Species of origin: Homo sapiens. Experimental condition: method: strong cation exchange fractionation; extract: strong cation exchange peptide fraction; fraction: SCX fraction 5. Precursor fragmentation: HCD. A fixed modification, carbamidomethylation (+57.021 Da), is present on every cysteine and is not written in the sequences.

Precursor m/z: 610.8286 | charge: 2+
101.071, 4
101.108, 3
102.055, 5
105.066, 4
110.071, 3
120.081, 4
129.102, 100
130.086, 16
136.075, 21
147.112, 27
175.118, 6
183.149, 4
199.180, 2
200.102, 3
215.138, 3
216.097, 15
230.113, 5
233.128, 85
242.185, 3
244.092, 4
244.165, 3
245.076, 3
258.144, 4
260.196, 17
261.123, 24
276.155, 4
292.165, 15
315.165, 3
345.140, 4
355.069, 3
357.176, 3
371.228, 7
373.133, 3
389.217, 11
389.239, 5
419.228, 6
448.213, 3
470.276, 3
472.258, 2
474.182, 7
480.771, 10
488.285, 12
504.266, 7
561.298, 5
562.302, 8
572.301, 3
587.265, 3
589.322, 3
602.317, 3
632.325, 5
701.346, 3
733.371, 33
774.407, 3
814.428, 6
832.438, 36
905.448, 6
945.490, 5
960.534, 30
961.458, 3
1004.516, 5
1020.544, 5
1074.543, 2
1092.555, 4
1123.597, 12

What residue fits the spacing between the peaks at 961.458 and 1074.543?
The residue matching the gap of 113.085 is leucine or isoleucine (L/I), residue mass 113.084.

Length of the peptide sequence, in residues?
The peptide has 10 residues.

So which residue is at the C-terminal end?
Lysine, K.

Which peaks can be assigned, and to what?
147.112 y1; 260.196 y2; 389.239 y3; 504.266 y4; 632.325 y5; 733.371 y6; 832.438 y7; 960.534 y8; 480.771 y8 2+; 1123.597 y9; 562.302 y9 2+; 261.123 b2; 389.217 b3; 488.285 b4; 961.458 b8; 1074.543 b9; 129.102 y1-H2O; 130.086 y1-NH3; 242.185 y2-H2O; 371.228 y3-H2O; 814.428 y7-H2O; 472.258 y8-NH3 2+; 470.276 b4-H2O; 572.301 b5-NH3; 233.128 a2; 602.317 precursor-NH3 2+; 216.097 internal-QD-CO; 230.113 internal-TQ; 244.092 internal-QD; 245.076 internal-DE; 292.165 internal-YK; 345.140 internal-TQD; 373.133 internal-QDE; 474.182 internal-TQDE; 101.071 imm(Q); 101.108 imm(K); 102.055 imm(E); 136.075 imm(Y)

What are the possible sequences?
PYKVTQDELK
How sure: confident

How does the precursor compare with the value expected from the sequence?
The error is -1.8 ppm relative to the theoretical m/z of 610.8297.

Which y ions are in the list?
y1, y2, y3, y4, y5, y6, y7, y8 and y9.

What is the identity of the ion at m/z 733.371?
The ion y6 gives the peak at m/z 733.371; it corresponds to the last 6 residues (TQDELK), charge 1+.